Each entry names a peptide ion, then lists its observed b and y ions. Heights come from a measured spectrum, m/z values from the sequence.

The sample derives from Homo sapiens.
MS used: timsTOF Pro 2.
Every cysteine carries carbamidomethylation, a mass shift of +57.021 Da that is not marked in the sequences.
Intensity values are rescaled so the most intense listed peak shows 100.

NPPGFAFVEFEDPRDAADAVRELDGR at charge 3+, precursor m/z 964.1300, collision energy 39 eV
<pre>
- 309.156, 30 = b3
- 458.254, 20 = y8^2
- 460.251, 7 = y4
- 513.246, 26 = b5
- 586.805, 19 = y11^2
- 731.351, 7 = b7
- 770.895, 100 = y14^2
- 830.420, 48 = b8
- 959.462, 57 = b9
- 966.464, 26 = y17^2
- 1030.985, 15 = y18^2
- 1172.602, 36 = y11
- 1291.617, 9 = y23^2
- 1330.125, 35 = b24^2
- 1340.144, 38 = y24^2
- 1350.600, 14 = b12
- 1388.670, 21 = y25^2
</pre>

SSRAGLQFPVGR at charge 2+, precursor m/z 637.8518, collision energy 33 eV
<pre>
- 232.140, 28 = y2
- 331.172, 73 = b3
- 331.209, 39 = y3
- 402.210, 27 = b4
- 428.262, 82 = y4
- 459.231, 25 = b5
- 572.315, 26 = b6
- 575.330, 63 = y5
- 700.374, 100 = b7
- 703.389, 50 = y6
- 816.473, 32 = y7
- 847.442, 77 = b8
- 873.494, 57 = y8
- 944.495, 12 = b9
- 944.531, 46 = y9
- 1043.563, 29 = b10
- 1100.585, 39 = b11
- 1100.632, 7 = y10
</pre>

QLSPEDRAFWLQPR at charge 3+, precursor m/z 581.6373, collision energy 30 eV
<pre>
- 272.172, 37 = y2
- 400.230, 16 = y3
- 513.314, 13 = y4
- 537.304, 28 = y8^2
- 594.817, 44 = y9^2
- 659.339, 24 = y10^2
- 699.394, 25 = y5
- 707.865, 35 = y11^2
- 736.370, 17 = b12^2
- 751.381, 100 = y12^2
- 807.923, 35 = y13^2
- 846.462, 37 = y6
- 917.499, 17 = y7
- 1044.511, 36 = b9
- 1343.674, 6 = b11
</pre>

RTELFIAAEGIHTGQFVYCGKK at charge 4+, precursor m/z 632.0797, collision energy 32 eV
<pre>
- 332.229, 20 = y3
- 387.199, 56 = b3
- 451.234, 10 = y7^2
- 492.260, 36 = y4
- 500.283, 68 = b4
- 516.280, 61 = b9^2
- 594.298, 27 = y10^2
- 647.351, 100 = b5
- 655.323, 41 = y5
- 662.827, 19 = y11^2
- 719.369, 20 = y12^2
- 747.880, 39 = y13^2
- 748.896, 24 = b14^2
- 754.392, 21 = y6
- 760.435, 38 = b6
- 812.926, 56 = b15^2
- 831.472, 19 = b7
- 883.438, 77 = y16^2
- 886.460, 10 = b16^2
- 1013.514, 10 = y18^2
- 1031.552, 43 = b9
- 1086.540, 39 = y9
- 1187.588, 53 = y10
- 1201.658, 19 = b11
- 1324.647, 42 = y11
- 1496.786, 9 = b14
</pre>

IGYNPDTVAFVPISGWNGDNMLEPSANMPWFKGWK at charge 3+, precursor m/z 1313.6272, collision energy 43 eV
<pre>
- 334.176, 63 = b3
- 390.214, 39 = y3
- 448.219, 84 = b4
- 545.272, 65 = b5
- 632.818, 80 = y10^2
- 660.299, 13 = b6
- 724.861, 52 = y12^2
- 789.382, 75 = y13^2
- 931.452, 100 = b9
- 1079.550, 32 = y8
- 1177.589, 77 = b11
- 1276.578, 49 = y22^2
- 1351.662, 13 = y11
- 1381.646, 32 = y24^2
- 1431.181, 16 = y25^2
- 1448.714, 83 = y12
- 1504.715, 45 = y26^2
- 1540.233, 37 = y27^2
- 1577.757, 20 = y13
</pre>

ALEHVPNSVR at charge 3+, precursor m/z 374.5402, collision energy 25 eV
<pre>
- 361.219, 78 = y3
- 381.201, 22 = b7^2
- 475.262, 20 = y4
- 572.315, 90 = y5
- 671.383, 100 = y6
</pre>

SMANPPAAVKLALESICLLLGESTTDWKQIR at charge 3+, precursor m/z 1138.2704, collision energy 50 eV
<pre>
- 288.203, 27 = y2
- 404.160, 60 = b4
- 544.357, 100 = y4
- 1010.530, 90 = y17^2
- 1140.110, 50 = b22^2
- 1287.702, 88 = y22^2
- 1320.654, 25 = y11
- 1433.738, 58 = y12
- 1505.326, 55 = y27^2
</pre>